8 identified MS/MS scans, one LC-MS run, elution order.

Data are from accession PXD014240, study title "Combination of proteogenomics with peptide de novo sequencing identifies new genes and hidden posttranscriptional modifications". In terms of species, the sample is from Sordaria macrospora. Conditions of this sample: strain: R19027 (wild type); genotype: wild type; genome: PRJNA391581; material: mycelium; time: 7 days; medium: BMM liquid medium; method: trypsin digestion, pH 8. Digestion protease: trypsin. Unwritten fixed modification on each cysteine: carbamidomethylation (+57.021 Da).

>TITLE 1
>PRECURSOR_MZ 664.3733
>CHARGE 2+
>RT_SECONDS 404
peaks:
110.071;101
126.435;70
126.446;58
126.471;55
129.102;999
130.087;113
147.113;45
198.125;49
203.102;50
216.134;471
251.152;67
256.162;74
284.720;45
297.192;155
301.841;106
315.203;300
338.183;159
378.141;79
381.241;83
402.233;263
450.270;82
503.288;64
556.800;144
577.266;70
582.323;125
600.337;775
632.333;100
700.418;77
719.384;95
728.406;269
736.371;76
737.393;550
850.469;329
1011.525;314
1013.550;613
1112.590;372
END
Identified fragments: 110.071 = H immonium | 129.102 = y1-H2O+ | 130.087 = y1-NH3+ | 147.113 = y1+ | 198.125 = b2-H2O+ | 216.134 = b2+ | 297.192 = b3-H2O+ | 315.203 = b3+ | 402.233 = y4+ | 503.288 = y5+ | 556.800 = y10++ | 582.323 = y6-H2O+ | 600.337 = y6+ | 700.418 = a6+ | 719.384 = y7-H2O+ | 728.406 = b6+ | 737.393 = y7+ | 850.469 = y8+ | 1013.550 = y9+ | 1112.590 = y10+
Likeliest peptide: SKVYIHPTPSAK - 0.99
Mods: none; Molecular formula: C61H98N16O17; Theoretical neutral mass: 1326.7296 Da

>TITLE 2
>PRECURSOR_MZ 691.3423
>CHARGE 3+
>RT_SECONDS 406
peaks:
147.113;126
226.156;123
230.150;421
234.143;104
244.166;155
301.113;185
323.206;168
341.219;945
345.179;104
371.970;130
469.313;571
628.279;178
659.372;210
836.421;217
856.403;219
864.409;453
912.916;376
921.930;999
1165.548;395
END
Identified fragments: 147.113 = y1+ | 226.156 = y2-H2O+ | 230.150 = b2+ | 244.166 = y2+ | 301.113 = internal DGQ | 323.206 = y3-H2O+ | 341.219 = y3+ | 345.179 = b3+ | 469.313 = y4+ | 836.421 = y7+ | 864.409 = y15++ | 912.916 = y16-H2O++ | 921.930 = y16++ | 1165.548 = y10+
Likeliest peptide: TKDGQYTLTNNHDDKPPK - 0.90
Mods: none; Molecular formula: C88H138N26O32; Theoretical neutral mass: 2070.9970 Da

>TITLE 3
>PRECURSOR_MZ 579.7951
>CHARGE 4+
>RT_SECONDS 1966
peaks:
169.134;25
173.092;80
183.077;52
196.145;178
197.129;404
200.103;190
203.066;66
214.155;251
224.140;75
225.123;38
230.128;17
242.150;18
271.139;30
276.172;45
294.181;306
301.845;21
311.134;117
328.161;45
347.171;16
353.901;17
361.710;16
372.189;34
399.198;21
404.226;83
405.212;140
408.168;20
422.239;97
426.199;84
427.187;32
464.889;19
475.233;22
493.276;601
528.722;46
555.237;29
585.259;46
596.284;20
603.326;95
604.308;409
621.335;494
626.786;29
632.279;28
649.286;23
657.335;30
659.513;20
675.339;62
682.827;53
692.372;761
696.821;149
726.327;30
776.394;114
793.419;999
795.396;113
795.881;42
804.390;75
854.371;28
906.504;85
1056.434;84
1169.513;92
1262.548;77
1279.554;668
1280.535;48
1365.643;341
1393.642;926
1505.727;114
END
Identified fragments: 173.092 = internal TA | 200.103 = internal AQ | 203.066 = internal SD | 214.155 = a2+ | 224.140 = b2-H2O+ | 225.123 = b2-NH3+ | 242.150 = b2+ | 271.139 = internal AQA | 276.172 = y2-H2O+ | 294.181 = y2+ | 328.161 = internal QAQ | 347.171 = internal AQF | 372.189 = internal TAQA | 399.198 = internal AQAQ | 404.226 = y3-H2O+ | 405.212 = y3-NH3+ | 422.239 = y3+ | 426.199 = b4-H2O+ | 427.187 = b4-NH3+ | 475.233 = internal QAQF | 493.276 = y4+ | 555.237 = b5-H2O+ | 604.308 = y5-NH3+ | 621.335 = y5+ | 649.286 = b11++ | 675.339 = y6-NH3+ | 692.372 = y6+ | 696.821 = b12-H2O++ | 776.394 = y7-NH3+ | 793.419 = y7+ | 804.390 = b14-NH3++ | 906.504 = y8+ | 1279.554 = b11-H2O+ | 1393.642 = b12-NH3+ | 1505.727 = b13-H2O+
Likeliest peptide: QISDENSHRTELITAQAQFK - 0.90
Mods: none; Molecular formula: C98H158N30O35; Theoretical neutral mass: 2315.1506 Da

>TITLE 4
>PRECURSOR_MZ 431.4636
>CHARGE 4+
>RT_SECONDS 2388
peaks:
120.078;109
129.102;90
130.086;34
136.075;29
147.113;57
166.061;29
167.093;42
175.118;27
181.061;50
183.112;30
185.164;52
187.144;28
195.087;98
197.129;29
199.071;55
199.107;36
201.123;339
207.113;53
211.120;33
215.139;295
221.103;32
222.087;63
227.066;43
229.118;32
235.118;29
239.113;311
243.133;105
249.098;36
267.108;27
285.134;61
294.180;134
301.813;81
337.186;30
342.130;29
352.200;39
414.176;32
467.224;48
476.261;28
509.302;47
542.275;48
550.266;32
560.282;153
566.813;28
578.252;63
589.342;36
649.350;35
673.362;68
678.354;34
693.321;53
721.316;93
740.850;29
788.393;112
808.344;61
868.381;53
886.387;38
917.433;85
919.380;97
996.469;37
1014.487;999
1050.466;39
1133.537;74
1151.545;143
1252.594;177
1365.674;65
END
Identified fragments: 129.102 = y1-H2O+ | 130.086 = y1-NH3+ | 147.113 = y1+ | 201.123 = internal DL-CO | 211.120 = internal TH-CO | 215.139 = a2+ | 221.103 = internal TH-H2O | 229.118 = internal DL | 235.118 = internal HP | 239.113 = internal TH | 243.133 = b2+ | 249.098 = internal EH-H2O | 267.108 = internal EH | 285.134 = internal HF | 294.180 = y2+ | 337.186 = y5++ | 342.130 = internal PED | 352.200 = internal LTH | 414.176 = internal EHF | 467.224 = internal DLTH | 542.275 = y4-H2O+ | 560.282 = y4+ | 673.362 = y5+ | 721.316 = internal PEDIEH | 740.850 = y12++ | 788.393 = y6+ | 917.433 = y7+ | 996.469 = y8-H2O+ | 1014.487 = y8+ | 1050.466 = b9+ | 1133.537 = y9-H2O+ | 1151.545 = y9+ | 1252.594 = y10+ | 1365.674 = y11+
Likeliest peptide: LEDLTHPEDIEHFK - 0.99
Mods: none; Molecular formula: C77H115N19O26; Theoretical neutral mass: 1721.8261 Da

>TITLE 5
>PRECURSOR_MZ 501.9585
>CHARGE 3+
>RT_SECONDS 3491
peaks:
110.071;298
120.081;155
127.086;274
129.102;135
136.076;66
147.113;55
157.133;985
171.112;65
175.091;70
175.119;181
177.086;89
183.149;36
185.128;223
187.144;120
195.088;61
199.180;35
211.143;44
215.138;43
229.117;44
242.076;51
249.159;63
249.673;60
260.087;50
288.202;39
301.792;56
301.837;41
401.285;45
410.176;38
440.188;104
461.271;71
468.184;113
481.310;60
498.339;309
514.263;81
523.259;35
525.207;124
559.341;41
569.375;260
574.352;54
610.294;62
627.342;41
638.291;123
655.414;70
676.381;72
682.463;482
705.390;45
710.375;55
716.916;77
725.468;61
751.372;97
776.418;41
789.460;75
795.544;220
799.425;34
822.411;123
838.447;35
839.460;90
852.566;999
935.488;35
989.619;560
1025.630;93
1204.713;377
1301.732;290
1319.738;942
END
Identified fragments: 110.071 = H immonium | 157.133 = a2+ | 171.112 = internal GI | 175.119 = y1+ | 183.149 = internal PL-CO | 185.128 = b2+ | 195.088 = internal HG | 211.143 = internal PL | 229.117 = internal LD | 242.076 = internal DSG-H2O | 249.673 = y4++ | 260.087 = internal DSG | 288.202 = y2+ | 401.285 = y3+ | 481.310 = y4-NH3+ | 498.339 = y4+ | 559.341 = y11++ | 569.375 = y5+ | 682.463 = y6+ | 716.916 = y14++ | 795.544 = y7+ | 822.411 = b9+ | 852.566 = y8+ | 935.488 = b10+ | 989.619 = y9+ | 1204.713 = y12+ | 1301.732 = y13-H2O+ | 1319.738 = y13+
Likeliest peptide: ALDSGAHGILAPLIR - 0.99
Mods: none; Molecular formula: C67H114N20O19; Theoretical neutral mass: 1502.8569 Da
Probably mixed in: RIDELTAMISQVK/3 at m/z 501.95, with 147.113 = y1+ | 461.271 = y4+ | 514.263 = b4+ | 574.352 = y5+ | 627.342 = b5+ | 705.390 = y6+ | 799.425 = b7+

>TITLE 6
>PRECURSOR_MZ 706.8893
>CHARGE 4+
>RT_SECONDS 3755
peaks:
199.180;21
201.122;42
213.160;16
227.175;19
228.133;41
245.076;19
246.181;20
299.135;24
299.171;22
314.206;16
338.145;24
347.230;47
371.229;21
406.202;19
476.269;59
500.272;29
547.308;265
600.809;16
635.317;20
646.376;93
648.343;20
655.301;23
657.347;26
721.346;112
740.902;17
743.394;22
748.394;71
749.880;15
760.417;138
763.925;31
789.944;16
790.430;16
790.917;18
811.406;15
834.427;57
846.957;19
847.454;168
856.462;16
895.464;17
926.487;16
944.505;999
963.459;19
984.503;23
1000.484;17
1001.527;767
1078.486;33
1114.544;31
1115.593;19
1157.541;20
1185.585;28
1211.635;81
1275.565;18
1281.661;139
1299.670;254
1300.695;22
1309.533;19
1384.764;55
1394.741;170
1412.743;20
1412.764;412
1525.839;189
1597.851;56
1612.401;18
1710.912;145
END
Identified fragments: 199.180 = internal LL-CO | 201.122 = internal VT | 213.160 = internal VL | 227.175 = internal LL | 228.133 = internal QV | 245.076 = internal DE | 246.181 = y2+ | 299.135 = internal PSN | 299.171 = internal LAGG | 314.206 = internal TVL | 347.230 = y3+ | 371.229 = b3+ | 476.269 = y4+ | 500.272 = b4+ | 547.308 = y5+ | 600.809 = b10++ | 646.376 = y6+ | 743.394 = b6+ | 760.417 = y7+ | 789.944 = b14-H2O++ | 790.430 = b14-NH3++ | 846.957 = b16-H2O++ | 847.454 = y8+ | 856.462 = y25+++ | 926.487 = y9-H2O+ | 944.505 = y9+ | 984.503 = y10-NH3+ | 1000.484 = b8+ | 1001.527 = y10+ | 1211.635 = y13-NH3+ | 1281.661 = b11-H2O+ | 1299.670 = b11+ | 1384.764 = a12+ | 1394.741 = b12-H2O+ | 1412.764 = b12+ | 1525.839 = b13+ | 1710.912 = b16+
Likeliest peptide: KELEKDEQVTVLLAGGLGPSNVAETVK - 0.99
Mods: none; Molecular formula: C123H210N32O43; Theoretical neutral mass: 2823.5230 Da
Probably mixed in: EHAPSIIFM[Oxidation]DEIDSIGSSR/3 at m/z 707.34, with 338.145 = b3+ | 406.202 = y4+ | 635.317 = b6+ | 721.346 = y7+ | 748.394 = b7+ | 834.427 = y8+ | 895.464 = b8+

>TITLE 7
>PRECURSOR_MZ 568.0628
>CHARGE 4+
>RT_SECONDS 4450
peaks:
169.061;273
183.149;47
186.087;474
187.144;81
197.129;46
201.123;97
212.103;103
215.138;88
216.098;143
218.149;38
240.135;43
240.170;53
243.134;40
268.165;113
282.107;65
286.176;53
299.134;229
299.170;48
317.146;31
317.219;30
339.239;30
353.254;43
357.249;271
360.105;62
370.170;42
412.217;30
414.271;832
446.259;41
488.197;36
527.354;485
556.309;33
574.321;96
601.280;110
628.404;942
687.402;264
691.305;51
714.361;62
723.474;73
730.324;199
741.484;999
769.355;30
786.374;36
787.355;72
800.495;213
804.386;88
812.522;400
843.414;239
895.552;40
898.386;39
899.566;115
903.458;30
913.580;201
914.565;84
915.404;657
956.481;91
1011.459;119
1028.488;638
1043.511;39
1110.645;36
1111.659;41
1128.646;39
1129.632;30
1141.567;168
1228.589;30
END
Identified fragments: 169.061 = b2-NH3+ | 186.087 = b2+ | 187.144 = internal LT-CO | 197.129 = internal LT-H2O | 201.123 = internal LS | 215.138 = internal LT | 216.098 = internal SQ | 243.134 = internal LE | 268.165 = internal LGP | 286.176 = internal TAL | 299.134 = internal SQT-H2O | 299.170 = b3+ | 317.146 = internal SQT | 339.239 = y3-H2O+ | 357.249 = y3+ | 360.105 = internal DED | 414.271 = y4+ | 488.197 = internal KDED | 527.354 = y5+ | 556.309 = b5+ | 628.404 = y6+ | 723.474 = y7-H2O+ | 741.484 = y7+ | 812.522 = y8+ | 895.552 = y9-H2O+ | 898.386 = b8-NH3+ | 915.404 = b8+ | 1011.459 = b9-NH3+ | 1028.488 = b9+ | 1110.645 = y11-H2O+ | 1141.567 = b10+
Likeliest peptide: GQLEKDEDILSQTALTLGPLK - 0.99
Mods: none; Molecular formula: C99H169N25O35; Theoretical neutral mass: 2268.2213 Da
Probably mixed in: YATNSPGIVLLQEVAK/3 at m/z 568.32, with 218.149 = y2+ | 317.219 = y3+ | 446.259 = y4+ | 574.321 = y5+ | 687.402 = y6+ | 691.305 = b7+ | 804.386 = b8+ | 903.458 = b9+

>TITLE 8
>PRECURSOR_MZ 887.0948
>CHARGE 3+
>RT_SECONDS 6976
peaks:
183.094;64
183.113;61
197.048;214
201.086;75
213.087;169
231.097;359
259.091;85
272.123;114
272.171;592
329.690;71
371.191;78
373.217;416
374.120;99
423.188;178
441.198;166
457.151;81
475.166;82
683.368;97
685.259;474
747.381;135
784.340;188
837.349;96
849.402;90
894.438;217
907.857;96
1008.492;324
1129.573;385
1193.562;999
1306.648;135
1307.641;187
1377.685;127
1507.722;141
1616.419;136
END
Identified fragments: 183.113 = a2+ | 201.086 = internal AE | 213.087 = internal TE-H2O | 231.097 = internal TE | 259.091 = internal EE | 272.123 = internal AEA | 272.171 = y2+ | 371.191 = internal VAEA | 373.217 = y3+ | 374.120 = internal EED | 423.188 = b4-H2O+ | 441.198 = b4+ | 475.166 = internal TEED | 685.259 = b6+ | 747.381 = y6+ | 784.340 = b7+ | 837.349 = b8-H2O+ | 894.438 = y7+ | 1008.492 = y8+ | 1129.573 = y10-CH4SO+ | 1193.562 = y10+ | 1306.648 = y11+ | 1307.641 = y11+ 13C | 1377.685 = y12+
Likeliest peptide: [Gln->pyro-Glu]-QVTEEDVAQVAEALGQNFQM[Oxidation]VTPR - 0.90
Mods: cyclisation to pyroglutamate on the N-terminus and oxidation on M20; Molecular formula: C113H179N31O41S; Theoretical neutral mass: 2658.2595 Da